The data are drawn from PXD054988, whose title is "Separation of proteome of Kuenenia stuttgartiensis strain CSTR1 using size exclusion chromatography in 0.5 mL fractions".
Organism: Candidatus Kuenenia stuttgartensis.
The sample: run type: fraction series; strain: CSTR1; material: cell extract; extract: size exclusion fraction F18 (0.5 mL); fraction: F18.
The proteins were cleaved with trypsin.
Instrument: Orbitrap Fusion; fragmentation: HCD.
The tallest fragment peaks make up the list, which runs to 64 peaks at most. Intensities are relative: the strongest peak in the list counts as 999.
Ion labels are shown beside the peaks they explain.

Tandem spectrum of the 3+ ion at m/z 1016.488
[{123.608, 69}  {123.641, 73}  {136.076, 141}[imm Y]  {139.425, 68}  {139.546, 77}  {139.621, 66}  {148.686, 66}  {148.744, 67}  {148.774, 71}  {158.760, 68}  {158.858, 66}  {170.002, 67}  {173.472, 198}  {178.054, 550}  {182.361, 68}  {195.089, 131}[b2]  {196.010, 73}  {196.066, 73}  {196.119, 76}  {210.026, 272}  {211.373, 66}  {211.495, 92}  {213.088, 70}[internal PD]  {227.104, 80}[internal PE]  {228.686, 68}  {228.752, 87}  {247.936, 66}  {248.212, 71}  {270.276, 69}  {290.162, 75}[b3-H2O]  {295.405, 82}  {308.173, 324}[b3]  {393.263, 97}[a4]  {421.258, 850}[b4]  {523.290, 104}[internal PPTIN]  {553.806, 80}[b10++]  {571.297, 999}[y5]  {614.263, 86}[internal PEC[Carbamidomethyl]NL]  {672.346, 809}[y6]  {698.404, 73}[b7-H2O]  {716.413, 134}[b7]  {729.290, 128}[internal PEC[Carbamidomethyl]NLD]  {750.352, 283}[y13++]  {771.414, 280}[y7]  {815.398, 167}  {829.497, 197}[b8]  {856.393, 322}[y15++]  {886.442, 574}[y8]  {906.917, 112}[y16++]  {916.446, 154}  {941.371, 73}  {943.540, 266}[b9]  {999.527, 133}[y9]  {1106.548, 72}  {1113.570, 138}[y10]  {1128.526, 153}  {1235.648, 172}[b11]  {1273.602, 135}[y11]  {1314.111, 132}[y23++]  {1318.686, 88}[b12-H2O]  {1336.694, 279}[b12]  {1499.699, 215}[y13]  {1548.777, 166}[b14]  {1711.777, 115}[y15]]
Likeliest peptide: HGIIPPTINYETPDPEC[Carbamidomethyl]NLDVTPNNAR
Match confidence: 99%
Calculated monoisotopic mass: 3046.4454 Da | Explained intensity: 70% | Backbone bonds with an ion: 17 of 26 | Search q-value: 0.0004 | Source protein: 3-oxoacyl-(Acyl-carrier-protein) synthase, KASII (fabF_4, A0A2C9CK76) | Observed mass: 3046.442 Da | Stretches of unproven order: H1-G2, P5-T7, P13-D14, P15-E16, P23-R27